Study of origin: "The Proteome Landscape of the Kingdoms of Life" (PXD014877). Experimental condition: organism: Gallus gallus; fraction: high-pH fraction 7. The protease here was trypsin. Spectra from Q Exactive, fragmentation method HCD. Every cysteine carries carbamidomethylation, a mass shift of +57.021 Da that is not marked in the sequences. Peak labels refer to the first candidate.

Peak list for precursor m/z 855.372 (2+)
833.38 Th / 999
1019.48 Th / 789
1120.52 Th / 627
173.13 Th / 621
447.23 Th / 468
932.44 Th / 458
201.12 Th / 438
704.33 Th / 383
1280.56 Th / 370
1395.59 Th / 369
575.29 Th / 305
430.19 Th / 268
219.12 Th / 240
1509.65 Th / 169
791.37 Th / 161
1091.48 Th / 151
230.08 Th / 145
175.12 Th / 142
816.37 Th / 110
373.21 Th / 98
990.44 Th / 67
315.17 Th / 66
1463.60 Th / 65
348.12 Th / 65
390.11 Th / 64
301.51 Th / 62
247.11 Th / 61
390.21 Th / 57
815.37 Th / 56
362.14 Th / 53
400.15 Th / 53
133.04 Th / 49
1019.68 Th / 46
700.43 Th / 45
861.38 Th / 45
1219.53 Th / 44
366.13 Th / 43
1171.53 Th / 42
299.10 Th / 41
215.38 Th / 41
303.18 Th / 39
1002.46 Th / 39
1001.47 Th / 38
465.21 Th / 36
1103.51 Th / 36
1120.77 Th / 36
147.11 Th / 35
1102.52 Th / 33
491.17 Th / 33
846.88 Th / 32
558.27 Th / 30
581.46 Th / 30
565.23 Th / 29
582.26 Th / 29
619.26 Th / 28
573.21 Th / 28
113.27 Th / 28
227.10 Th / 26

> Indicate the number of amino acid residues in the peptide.
Peptide length = 15 residues.

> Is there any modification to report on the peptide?
None to report.

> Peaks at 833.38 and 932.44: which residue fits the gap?
gap=99.06; residue=valine (V); residue mass=99.07

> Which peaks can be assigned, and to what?
133.04 -> imm. C(cam), 173.13 -> a(2), 175.12 -> y(1), 201.12 -> b(2), 230.08 -> internal ND, 303.18 -> y(2), 315.17 -> b(3), 390.11 -> internal NDC, 390.21 -> y(3), 430.19 -> b(4), 447.23 -> y(4), 558.27 -> y(5)-NH3, 573.21 -> b(5)-NH3, 575.29 -> y(5), 704.33 -> y(6), 815.37 -> y(7)-H2O, 833.38 -> y(7), 846.88 -> p-NH3^2, 932.44 -> y(8), 1001.47 -> y(9)-H2O, 1002.46 -> y(9)-NH3, 1019.48 -> y(9), 1102.52 -> y(10)-H2O, 1103.51 -> y(10)-NH3, 1120.52 -> y(10), 1280.56 -> y(11), 1395.59 -> y(12), 1509.65 -> y(13)

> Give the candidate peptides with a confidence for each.
- SLNDCTSVEEQGSQR 0.99

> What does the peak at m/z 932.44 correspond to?
You are looking at y(8) at m/z 932.44, which corresponds to the last 8 residues (VEEQGSQR), charge 1+.

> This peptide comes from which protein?
Pyridoxal-dependent decarboxylase domain-containing protein 1 (PDXDC1, A0A1D5PXN7, Gallus gallus), residues 777 to 791.

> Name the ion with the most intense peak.
Peak m/z 833.38 -> y(7): the last 7 residues (EEQGSQR), charge 1+.

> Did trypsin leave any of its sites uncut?
No.